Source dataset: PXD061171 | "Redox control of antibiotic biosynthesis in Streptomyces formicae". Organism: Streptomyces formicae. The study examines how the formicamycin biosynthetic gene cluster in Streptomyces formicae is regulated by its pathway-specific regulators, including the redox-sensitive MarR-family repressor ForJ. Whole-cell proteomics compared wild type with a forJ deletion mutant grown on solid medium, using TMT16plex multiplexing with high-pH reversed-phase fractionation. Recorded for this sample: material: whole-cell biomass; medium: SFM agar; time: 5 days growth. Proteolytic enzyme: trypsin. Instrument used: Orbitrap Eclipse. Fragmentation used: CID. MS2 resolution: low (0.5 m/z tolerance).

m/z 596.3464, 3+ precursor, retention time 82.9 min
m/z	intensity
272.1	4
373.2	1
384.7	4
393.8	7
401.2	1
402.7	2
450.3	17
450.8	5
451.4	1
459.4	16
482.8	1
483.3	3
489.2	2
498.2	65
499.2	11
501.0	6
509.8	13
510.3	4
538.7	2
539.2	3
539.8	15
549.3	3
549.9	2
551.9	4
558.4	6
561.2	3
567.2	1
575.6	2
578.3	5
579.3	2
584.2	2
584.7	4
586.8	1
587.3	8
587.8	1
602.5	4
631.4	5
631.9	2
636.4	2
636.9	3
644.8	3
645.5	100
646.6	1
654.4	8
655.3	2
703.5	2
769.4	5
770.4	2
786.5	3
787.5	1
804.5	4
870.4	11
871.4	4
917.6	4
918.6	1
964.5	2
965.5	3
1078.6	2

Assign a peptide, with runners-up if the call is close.
1) [+304.2071]-ALITTITDGVPEPR	confident, 99%

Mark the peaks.
272.1	y2
498.2	y4
654.4	y6
769.4	y7
870.4	y8
602.5	b3
703.5	b4
804.5	b5
917.6	b6
459.4	b6²⁺
509.8	b7²⁺
645.5	b10²⁺
965.5	y9-H2O
786.5	b5-H2O
450.3	b6-H2O²⁺
501.0	b7-H2O²⁺
558.4	b8-H2O²⁺
499.2	y4 iso1
655.3	y6 iso1
770.4	y7 iso1
787.5	b5-H2O iso1
871.4	y8 iso1
918.6	b6 iso1

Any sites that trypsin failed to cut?
Missed sites: 0.

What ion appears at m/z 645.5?
The signal at m/z 645.5 corresponds to b10²⁺, namely the first 10 residues (ALITTITDGV), charge 2+.

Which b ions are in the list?
b3, b4, b5, b6, b7 and b10.

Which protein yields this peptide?
Acetyltransferase (KY5_5843, A0A291QGN0), residues 117 to 130.